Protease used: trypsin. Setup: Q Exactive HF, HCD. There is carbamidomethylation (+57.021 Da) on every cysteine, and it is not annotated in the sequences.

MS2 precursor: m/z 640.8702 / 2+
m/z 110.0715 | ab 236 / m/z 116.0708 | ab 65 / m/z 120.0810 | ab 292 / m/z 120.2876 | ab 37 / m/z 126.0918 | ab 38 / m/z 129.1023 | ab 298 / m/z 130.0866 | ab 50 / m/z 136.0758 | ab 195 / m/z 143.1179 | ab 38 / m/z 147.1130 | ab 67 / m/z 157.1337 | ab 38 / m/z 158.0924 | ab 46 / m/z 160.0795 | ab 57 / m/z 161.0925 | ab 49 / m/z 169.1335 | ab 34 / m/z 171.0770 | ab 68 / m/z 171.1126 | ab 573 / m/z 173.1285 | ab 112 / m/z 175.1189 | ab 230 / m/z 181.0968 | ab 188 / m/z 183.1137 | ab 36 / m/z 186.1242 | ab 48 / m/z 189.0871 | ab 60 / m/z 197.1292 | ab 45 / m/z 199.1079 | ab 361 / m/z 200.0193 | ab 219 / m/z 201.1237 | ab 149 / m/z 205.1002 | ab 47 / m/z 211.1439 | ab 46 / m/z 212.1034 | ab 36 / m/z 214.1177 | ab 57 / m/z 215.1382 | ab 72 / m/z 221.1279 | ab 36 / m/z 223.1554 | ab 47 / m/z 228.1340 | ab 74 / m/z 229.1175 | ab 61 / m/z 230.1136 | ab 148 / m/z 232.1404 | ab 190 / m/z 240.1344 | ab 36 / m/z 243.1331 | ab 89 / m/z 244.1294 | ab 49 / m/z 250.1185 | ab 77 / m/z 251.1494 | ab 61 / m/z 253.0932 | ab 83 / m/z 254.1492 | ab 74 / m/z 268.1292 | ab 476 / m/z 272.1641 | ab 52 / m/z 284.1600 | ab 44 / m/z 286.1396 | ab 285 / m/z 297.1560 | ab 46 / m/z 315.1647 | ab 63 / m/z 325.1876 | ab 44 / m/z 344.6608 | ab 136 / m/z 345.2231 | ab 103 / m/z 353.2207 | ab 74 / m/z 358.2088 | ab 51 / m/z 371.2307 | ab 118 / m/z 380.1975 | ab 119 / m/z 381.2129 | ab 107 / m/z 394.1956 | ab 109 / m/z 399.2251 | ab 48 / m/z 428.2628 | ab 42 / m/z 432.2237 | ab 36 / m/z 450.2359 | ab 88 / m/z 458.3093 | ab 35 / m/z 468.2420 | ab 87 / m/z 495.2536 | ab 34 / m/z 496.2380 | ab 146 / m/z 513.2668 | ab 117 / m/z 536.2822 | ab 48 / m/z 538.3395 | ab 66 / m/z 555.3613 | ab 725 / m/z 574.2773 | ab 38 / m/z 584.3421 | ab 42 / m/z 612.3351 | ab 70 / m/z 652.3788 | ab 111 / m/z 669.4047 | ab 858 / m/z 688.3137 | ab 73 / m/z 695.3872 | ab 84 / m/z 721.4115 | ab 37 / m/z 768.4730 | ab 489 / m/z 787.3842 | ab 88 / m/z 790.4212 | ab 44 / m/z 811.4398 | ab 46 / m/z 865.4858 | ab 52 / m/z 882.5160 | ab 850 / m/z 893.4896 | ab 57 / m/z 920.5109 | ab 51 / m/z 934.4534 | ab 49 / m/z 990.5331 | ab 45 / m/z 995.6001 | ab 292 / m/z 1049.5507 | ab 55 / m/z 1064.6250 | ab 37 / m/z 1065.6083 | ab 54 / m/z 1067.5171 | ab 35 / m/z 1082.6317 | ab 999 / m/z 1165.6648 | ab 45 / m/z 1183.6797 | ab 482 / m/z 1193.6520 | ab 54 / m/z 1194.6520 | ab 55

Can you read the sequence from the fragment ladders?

The 2+ precursor ion, m/z 640.8702, has neutral mass 1279.726 Da.

y-ion ladder, read starting at the C-terminus, from H2O plus a proton (19.018):
y1 175.1189: +156.1011 = R
y2 232.1404: +57.0215 = G
y3 345.2231: +113.0827 = L/I
y4 458.3093: +113.0862 = L/I
y5 555.3613: +97.0520 = P
y6 669.4047: +114.0434 = N
y7 768.4730: +99.0683 = V
y8 882.5160: +114.0430 = N
y9 995.6001: +113.0841 = L/I
y10 1082.6317: +87.0316 = S
y11 1183.6797: +101.0480 = T
From the last y ion to the intact peptide (MH+): 97.05 = P

b series (read from the N-terminus; start 1.007, a proton):
b2 199.1079: +198.1006 = a gap consistent with P + T
b3 286.1396: +87.0317 = S
b4 399.2251: +113.0855 = L/I
b5 513.2668: +114.0417 = N
b6 612.3351: +99.0683 = V

Record: peptide PTSLNVNPLLGR, matched; mass 1279.725 Da, calculated. The mass differences alone cannot distinguish L from I.

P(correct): 0.99
Annotation: 175.1189: y1, 232.1404: y2, 345.2231: y3, 458.3093: y4, 555.3613: y5, 669.4047: y6, 768.4730: y7, 882.5160: y8, 995.6001: y9, 1082.6317: y10, 1183.6797: y11, 199.1079: b2, 286.1396: b3, 399.2251: b4, 513.2668: b5, 612.3351: b6, 158.0924: y1-NH3, 538.3395: y5-NH3, 652.3788: y6-NH3, 865.4858: y8-NH3, 1064.6250: y10-H2O, 1065.6083: y10-NH3, 1165.6648: y11-H2O, 181.0968: b2-H2O, 268.1292: b3-H2O, 381.2129: b4-H2O, 495.2536: b5-H2O, 496.2380: b5-NH3, 171.1126: a2, 371.2307: a4, 584.3421: a6, 161.0925: internal-TS-CO, 171.0770: internal-TS-H2O, 173.1285: internal-SL-CO, 183.1137: internal-SL-H2O, 186.1242: internal-NV-CO, 189.0871: internal-TS, 201.1237: internal-SL, 211.1439: internal-PL, 212.1034: internal-NP, 214.1177: internal-NV, 228.1340: internal-LN, 297.1560: internal-SLN-H2O, 315.1647: internal-SLN, 325.1876: internal-NPL